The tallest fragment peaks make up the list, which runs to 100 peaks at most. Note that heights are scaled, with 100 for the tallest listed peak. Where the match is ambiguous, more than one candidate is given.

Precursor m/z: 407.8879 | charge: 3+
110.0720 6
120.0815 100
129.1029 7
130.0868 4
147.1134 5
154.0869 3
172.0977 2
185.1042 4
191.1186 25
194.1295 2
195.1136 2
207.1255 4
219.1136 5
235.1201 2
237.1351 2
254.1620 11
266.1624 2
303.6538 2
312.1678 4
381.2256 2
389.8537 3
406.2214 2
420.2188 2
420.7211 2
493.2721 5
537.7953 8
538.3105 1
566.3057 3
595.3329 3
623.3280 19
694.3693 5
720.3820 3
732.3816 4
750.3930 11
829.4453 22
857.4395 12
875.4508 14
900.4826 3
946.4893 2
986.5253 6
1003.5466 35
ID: FAPRPSQGPHK, 99%
Formula: C55H84N18O14 | Calculated mass: 1220.6414 Da | Error: +0.4 ppm | Bonds covered: 6 of 10 | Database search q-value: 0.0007 | From protein: 40S ribosomal protein S4 (A0A913XD93) | Species: Exaiptasia diaphana | Neutral mass: 1220.642 Da | Residues whose order the peaks leave open: P3-R4, P5-S6, Q7-G8, P9-H10
Peak labels:
147.1134 y1
381.2256 y3
191.1186 y3++
566.3057 y5
750.3930 y7
1003.5466 y9
537.7953 y10++
219.1136 b2
129.1029 y1-H2O
130.0868 y1-NH3
266.1624 y2-H2O
732.3816 y7-H2O
986.5253 y9-NH3
493.2721 y9-H2O++
207.1255 int(PH-CO)
235.1201 int(PH)
254.1620 int(PR)
623.3280 int(PRPSQG)
110.0720 immonium H
120.0815 immonium F

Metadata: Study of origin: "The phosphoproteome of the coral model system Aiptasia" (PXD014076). Source organism: Exaiptasia diaphana. Recorded for this sample: material: whole anemones; extract: TiO2 phosphopeptide enrichment after high pH fractionation. Proteolysis: trypsin. Processing: isotope clusters collapsed and converted to charge 1; other peaks left as measured.